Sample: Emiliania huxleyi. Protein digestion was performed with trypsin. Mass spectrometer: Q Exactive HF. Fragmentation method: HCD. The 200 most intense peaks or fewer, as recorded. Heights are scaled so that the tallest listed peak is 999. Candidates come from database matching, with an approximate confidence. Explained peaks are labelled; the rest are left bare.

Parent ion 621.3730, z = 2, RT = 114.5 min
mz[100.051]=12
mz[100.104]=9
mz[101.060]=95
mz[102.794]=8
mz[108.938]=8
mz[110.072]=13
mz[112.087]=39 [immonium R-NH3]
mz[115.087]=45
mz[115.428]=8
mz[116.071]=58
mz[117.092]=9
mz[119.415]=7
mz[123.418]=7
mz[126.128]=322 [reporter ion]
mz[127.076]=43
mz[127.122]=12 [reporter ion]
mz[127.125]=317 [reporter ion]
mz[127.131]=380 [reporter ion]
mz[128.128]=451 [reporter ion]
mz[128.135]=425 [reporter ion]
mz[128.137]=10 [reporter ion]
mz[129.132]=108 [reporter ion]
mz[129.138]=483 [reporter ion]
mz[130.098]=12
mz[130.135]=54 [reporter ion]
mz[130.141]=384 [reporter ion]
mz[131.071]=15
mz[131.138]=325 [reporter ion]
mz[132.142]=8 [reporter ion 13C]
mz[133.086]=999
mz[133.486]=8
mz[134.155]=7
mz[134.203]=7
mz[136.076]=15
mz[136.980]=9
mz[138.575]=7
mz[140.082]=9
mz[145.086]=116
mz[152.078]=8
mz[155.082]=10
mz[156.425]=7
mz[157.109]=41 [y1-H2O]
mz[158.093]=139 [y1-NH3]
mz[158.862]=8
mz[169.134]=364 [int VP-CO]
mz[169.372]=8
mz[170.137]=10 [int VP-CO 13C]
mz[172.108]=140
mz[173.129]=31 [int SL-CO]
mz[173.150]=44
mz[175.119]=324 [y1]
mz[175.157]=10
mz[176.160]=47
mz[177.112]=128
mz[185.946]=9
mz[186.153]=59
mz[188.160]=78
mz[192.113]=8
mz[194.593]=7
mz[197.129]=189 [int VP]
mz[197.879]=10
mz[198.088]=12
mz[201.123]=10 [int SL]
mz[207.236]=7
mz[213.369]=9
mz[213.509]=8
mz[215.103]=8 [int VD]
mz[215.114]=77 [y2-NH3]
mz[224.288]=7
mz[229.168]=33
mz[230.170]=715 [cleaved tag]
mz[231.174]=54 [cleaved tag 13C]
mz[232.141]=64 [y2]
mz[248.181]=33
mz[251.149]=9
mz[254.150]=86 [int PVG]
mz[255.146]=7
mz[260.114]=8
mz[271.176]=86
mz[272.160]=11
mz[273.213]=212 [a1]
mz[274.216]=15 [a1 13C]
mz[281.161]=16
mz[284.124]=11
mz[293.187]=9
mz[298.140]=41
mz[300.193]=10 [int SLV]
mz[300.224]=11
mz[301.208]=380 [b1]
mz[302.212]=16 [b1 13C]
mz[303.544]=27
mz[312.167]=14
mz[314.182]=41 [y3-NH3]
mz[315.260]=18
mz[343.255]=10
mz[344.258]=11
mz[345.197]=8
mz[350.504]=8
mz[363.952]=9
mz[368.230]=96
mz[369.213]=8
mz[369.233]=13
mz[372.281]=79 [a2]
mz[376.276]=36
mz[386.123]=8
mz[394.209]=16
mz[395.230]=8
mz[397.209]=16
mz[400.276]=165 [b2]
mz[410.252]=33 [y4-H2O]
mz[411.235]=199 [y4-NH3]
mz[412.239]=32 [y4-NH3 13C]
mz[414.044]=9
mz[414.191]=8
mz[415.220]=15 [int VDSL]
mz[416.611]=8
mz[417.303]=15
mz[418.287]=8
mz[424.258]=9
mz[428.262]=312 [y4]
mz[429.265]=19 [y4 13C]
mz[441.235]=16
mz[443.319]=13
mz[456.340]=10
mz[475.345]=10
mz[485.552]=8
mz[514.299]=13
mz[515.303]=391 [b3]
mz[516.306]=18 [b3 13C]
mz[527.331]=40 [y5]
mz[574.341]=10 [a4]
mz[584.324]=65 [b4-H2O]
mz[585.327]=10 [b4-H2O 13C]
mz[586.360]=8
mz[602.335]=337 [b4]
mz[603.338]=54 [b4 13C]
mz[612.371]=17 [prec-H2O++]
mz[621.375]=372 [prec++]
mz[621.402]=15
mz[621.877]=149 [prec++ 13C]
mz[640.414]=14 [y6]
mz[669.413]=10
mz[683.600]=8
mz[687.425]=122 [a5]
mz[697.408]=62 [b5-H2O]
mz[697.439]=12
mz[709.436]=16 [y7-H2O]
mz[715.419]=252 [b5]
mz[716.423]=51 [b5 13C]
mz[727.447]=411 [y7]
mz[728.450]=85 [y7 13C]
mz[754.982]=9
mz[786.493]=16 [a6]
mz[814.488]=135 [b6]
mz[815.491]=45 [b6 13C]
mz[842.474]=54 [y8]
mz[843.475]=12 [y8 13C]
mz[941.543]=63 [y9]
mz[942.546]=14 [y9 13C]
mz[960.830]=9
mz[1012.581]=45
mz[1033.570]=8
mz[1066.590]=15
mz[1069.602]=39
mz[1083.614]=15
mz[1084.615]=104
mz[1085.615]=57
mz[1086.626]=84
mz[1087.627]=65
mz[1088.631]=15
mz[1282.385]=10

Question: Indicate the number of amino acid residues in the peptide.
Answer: Its length is 10 residues.

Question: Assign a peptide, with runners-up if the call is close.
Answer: (tmt)-AVDSLVPVGR
Conf.: 99%

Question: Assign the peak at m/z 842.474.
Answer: Identity of m/z 842.474: y8 - the last 8 residues (DSLVPVGR), charge 1+.

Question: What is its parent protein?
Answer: ATP synthase subunit alpha (EMIHUDRAFT_433142, R1D3D2), residues 186 to 195 (other genes whose proteins hold it: 1).

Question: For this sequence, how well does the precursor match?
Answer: The error is -2.2 ppm relative to the theoretical m/z of 621.3744.